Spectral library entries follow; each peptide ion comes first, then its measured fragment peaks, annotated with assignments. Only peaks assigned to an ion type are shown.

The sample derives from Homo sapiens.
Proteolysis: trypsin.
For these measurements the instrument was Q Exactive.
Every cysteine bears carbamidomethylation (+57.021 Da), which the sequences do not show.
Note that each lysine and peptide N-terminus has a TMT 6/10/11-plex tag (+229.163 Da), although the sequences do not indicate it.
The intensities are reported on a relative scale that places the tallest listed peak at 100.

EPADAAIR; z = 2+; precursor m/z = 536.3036
[112.0870]=3 "imm R-NH3"
[141.1023]=2 "internal PA-CO"
[158.0924]=12 "y1-NH3"
[169.0972]=3 "internal PA"
[175.1191]=70 "y1"
[185.1283]=2 "internal AI"
[230.1702]=46 "tag ion"
[258.1083]=3 "internal ADA"
[271.1765]=16 "y2-NH3"
[284.1239]=16 "internal PAD"
[288.2029]=4 "y2"
[331.2177]=41 "a1"
[342.2134]=4 "y3-NH3"
[355.1610]=11 "internal PADA"
[359.2126]=63 "b1"
[359.2394]=4 "y3"
[412.2670]=1 "y4-H2O"
[413.2505]=3 "y4-NH3"
[426.1982]=18 "internal PADAA"
[430.2774]=100 "y4"
[456.2650]=4 "b2"
[499.3078]=3 "a3"
[527.3003]=11 "b3"
[528.2781]=2 "y5-NH3"
[539.2820]=4 "internal PADAAI"
[545.3047]=6 "y5"
[616.3414]=4 "y6"
[642.3297]=79 "b4"
[695.3813]=2 "y7-H2O"
[696.3672]=7 "y7-NH3"
[713.3868]=80 "y7"
[756.4084]=11 "a6"
[766.3941]=2 "b6-H2O"
[784.4038]=54 "b6"
How sure: 99%

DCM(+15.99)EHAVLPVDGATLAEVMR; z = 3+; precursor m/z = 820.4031
[110.0711]=59 "imm H"
[175.1189]=17 "y1"
[230.1700]=53 "tag ion"
[312.1543]=9 "internal PVD"
[405.2278]=7 "y3"
[440.2150]=10 "internal PVDGA"
[450.6823]=9 "b5-H2O^2"
[495.2041]=32 "b6^2"
[505.2271]=7 "b2"
[544.7390]=9 "b7^2"
[652.2643]=8 "b3"
[717.3075]=38 "b4-CH4SO"
[753.3073]=9 "a4"
[781.3056]=44 "b4"
[854.3666]=9 "b5-CH4SO"
[890.3695]=91 "a5"
[918.3635]=100 "b5"
[925.4039]=9 "b6-CH4SO"
[947.4991]=41 "y9"
[989.4005]=6 "b6"
[1024.4717]=8 "b7-CH4SO"
[1062.5237]=21 "y10"
[1161.5968]=8 "y11"
[1240.6261]=7 "y12-H2O"
[1258.6469]=55 "y12"
[1371.7269]=11 "y13"
How sure: 99%